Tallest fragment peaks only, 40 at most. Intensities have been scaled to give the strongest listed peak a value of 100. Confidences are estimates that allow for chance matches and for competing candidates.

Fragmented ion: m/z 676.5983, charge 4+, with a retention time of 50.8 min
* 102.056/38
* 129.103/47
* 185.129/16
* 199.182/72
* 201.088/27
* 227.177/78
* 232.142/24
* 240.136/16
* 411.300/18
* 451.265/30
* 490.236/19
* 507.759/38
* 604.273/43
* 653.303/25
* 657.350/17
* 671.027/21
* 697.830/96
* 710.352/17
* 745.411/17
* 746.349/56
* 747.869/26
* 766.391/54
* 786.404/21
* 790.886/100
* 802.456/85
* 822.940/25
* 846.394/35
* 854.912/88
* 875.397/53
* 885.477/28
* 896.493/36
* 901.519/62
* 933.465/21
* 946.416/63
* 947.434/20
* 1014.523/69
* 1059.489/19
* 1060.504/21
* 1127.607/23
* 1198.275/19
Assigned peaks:
232.14	y2 +GR
490.24	y4 +EE
604.27	y5 +N
746.35	y7 +AA
875.40	y8 +E
946.42	y9 +A
697.83	y13²⁺
790.89	y15²⁺ +SV
854.91	y16²⁺ +Q
227.18	b2 +IL
411.30	b4 +LA
896.49	b10
653.30	y12-H2O²⁺
846.39	y16-NH3²⁺
199.18	a2
185.13	int LA
201.09	int AE
102.06	immonium E
Top hit: ILLAGEGGQGVQSVAEILAEAANEEGR + a sodium ion in place of a proton (+21.982 Da) (site open)
Conf.: 0.20
Other possibilities: ILLAGEGGQGVQSVAEIIAEAANEEGR + a sodium ion in place of a proton (+21.982 Da) (site open) - 0.20; other - 0.60
I/L variants: identical fragment masses.

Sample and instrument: Source organism: Desulfofundulus sp. TPOSR. Recorded for this sample: strain: TPOSR (DSM 110707); genome: GCF_011393055.1; material: cells; treatment: lactate (20 mM) as electron donor; time: mid-exponential phase. Digestion protease: trypsin. Acquisition: HCD on Orbitrap Exploris 480.